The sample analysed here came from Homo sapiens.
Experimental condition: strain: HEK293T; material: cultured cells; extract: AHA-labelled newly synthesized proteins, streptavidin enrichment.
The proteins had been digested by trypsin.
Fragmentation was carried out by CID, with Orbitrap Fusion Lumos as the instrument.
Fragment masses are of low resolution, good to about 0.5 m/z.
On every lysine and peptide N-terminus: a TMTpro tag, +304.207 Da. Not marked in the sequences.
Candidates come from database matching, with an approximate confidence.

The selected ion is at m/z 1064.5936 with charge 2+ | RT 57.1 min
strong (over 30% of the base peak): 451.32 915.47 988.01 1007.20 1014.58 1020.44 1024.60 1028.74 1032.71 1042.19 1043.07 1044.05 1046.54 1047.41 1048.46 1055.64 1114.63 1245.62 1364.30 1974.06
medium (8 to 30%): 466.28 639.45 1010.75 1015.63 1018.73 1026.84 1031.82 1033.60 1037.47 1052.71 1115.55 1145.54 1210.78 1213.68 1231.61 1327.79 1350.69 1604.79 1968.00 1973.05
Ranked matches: {"TTFFNVSSSTLTSK": "90%"}
Elemental formula: C83[13C]14H156N18[15N]4O30 | Calculated mass: 2127.1709 Da | Precursor error: +0.8 ppm | Observed mass: 2127.173 Da | Order taken from the database: T1-F4, S7-L11, T12-S13
Identified fragments: 451.32 (y1), 639.45 (y3), 1114.63 (y8), 1213.68 (y9), 1327.79 (y10), 915.47 (b5), 1014.58 (b6), 1604.79 (y12-NH3), 1055.64 (precursor-H2O^2), 1015.63 (b6 13C), 1115.55 (y8 13C)